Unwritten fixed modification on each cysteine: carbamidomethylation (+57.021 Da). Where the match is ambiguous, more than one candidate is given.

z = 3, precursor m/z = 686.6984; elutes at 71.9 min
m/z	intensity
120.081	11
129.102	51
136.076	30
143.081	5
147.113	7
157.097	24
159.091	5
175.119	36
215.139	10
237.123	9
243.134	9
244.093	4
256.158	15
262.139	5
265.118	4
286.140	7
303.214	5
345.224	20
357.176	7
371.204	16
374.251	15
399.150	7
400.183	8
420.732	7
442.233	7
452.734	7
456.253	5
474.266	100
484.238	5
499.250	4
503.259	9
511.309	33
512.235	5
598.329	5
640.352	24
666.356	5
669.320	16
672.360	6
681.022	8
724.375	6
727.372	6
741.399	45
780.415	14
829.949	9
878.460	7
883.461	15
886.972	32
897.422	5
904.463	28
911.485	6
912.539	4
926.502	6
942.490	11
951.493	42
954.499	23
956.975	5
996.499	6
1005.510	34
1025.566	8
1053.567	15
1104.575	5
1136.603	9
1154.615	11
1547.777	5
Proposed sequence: (+43.01)-LENVIRDAVTYTEHAKR (firm, 99%)
Modified residues: carbamylation on the N-terminus
Elemental formula: C88H144N28O29
Calculated mass: 2057.0654 Da
Precursor mass error: +3.9 ppm
Intensity explained: 71%
Protein: Histone H4 (H4C1, P62805)
Location: 63-79
Protein's organism: Homo sapiens
Fragment assignments: y1 at 175.119, y2 at 303.214, y3 at 374.251, y4 at 511.309, y4^2+ at 256.158, y5 at 640.352, y6 at 741.399, y6^2+ at 371.204, y7 at 904.463, y7^2+ at 452.734, y8 at 1005.510, y8^2+ at 503.259, y9 at 1104.575, y13^2+ at 780.415, y14^2+ at 829.949, y15^2+ at 886.972, y16^2+ at 951.493, b1 at 157.097, b2 at 286.140, b3 at 400.183, b4 at 499.250, b7 at 883.461, b7^2+ at 442.233, b8 at 954.499, b9 at 1053.567, b10 at 1154.615, b13 at 1547.777, b16^2+ at 942.490, y6-NH3 at 724.375, y15-NH3^2+ at 878.460, b10-H2O at 1136.603, a1 at 129.102, a8 at 926.502, a9 at 1025.566, precursor-NH3^3+ at 681.022, int(TY-CO) at 237.123, int(EN) at 244.093, int(TY) at 265.118, int(IRDA) at 456.253, Y immonium at 136.076

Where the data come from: Sampled organism(s): Homo sapiens. The sample: clinical group: histologically normal; time: adult; material: natural killer cells; extract: basic reversed-phase peptide fractionation; method: basic reversed-phase fractionation, LTQ Orbitrap Elite; fraction: 25. Fragment ions were generated by HCD.